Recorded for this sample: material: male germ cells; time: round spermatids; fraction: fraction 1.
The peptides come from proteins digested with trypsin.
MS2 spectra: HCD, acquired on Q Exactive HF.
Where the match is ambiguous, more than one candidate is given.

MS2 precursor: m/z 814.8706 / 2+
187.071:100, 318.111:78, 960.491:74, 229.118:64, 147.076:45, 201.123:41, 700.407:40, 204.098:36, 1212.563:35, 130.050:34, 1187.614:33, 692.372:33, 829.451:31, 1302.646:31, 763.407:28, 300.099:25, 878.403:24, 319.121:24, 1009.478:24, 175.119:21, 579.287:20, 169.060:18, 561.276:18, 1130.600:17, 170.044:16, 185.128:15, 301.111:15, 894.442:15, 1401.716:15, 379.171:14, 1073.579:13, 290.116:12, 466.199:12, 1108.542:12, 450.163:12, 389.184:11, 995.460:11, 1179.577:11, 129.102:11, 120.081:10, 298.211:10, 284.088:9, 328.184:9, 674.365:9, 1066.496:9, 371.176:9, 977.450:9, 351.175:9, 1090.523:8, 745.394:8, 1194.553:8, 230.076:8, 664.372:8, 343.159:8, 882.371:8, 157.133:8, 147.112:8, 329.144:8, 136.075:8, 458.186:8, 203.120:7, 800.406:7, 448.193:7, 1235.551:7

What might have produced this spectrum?
EGMVPSGHSLLAMDGQ
Certainty: firm, 99%

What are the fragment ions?
130.050 y1-NH3; 147.076 y1; 169.060 b2-H2O; 187.071 b2; 204.098 y2; 290.116 a3; 298.211 LLA internal; 300.099 b3-H2O; 301.111 y3-H2O; 318.111 b3; 319.121 y3; 379.171 PSGH internal; 450.163 y4; 579.287 PSGHSL internal; 882.371 b9; 977.450 b10-H2O; 995.460 b10; 1090.523 b11-H2O; 1108.542 b11; 1179.577 b12; 1194.553 y12-H2O; 1212.563 y12
Likely co-fragmented peptide: VEVDGGIMEGGGQILR, 2+, precursor 815.41. Ions: 175.119 y1; 229.118 b2; 328.184 b3; 700.407 y7; 829.451 y8; 960.491 y9; 1073.579 y10; 1130.600 y11; 1187.614 y12; 1302.646 y13; 1401.716 y14